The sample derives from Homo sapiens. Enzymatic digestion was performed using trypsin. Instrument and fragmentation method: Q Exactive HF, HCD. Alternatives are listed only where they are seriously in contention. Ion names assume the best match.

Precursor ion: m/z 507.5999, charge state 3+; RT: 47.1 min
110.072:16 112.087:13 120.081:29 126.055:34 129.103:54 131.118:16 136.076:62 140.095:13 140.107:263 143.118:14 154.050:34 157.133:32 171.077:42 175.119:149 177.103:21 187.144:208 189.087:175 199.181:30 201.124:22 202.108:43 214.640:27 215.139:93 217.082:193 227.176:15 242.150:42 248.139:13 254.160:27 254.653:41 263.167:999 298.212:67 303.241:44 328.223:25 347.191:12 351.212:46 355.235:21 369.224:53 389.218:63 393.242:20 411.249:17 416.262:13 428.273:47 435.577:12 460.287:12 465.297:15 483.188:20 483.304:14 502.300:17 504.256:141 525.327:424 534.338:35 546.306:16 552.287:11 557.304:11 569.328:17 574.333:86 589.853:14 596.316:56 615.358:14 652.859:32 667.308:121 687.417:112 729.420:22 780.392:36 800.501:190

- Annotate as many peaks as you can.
  175.119: y1; 428.273: y3; 214.640: y3++; 525.327: y4; 263.167: y4++; 504.256: y8++; 596.316: y9++; 652.859: y10++; 435.577: y10+++; 217.082: b2; 411.249: y3-NH3; 254.653: y4-NH3++; 189.087: a2; 242.150: internal K[Propionyl]G; 254.160: internal PR; 298.212: internal IK[Propionyl]; 351.212: internal PPR; 355.235: internal IK[Propionyl]G; 389.218: internal K[Propionyl]GF; 483.188: internal GFYD; 502.300: internal IK[Propionyl]GF; 112.087: imm R-NH3; 120.081: imm F; 136.076: imm Y

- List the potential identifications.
  SEIK[Propionyl]GFYDPPRR
Posterior probability: 90%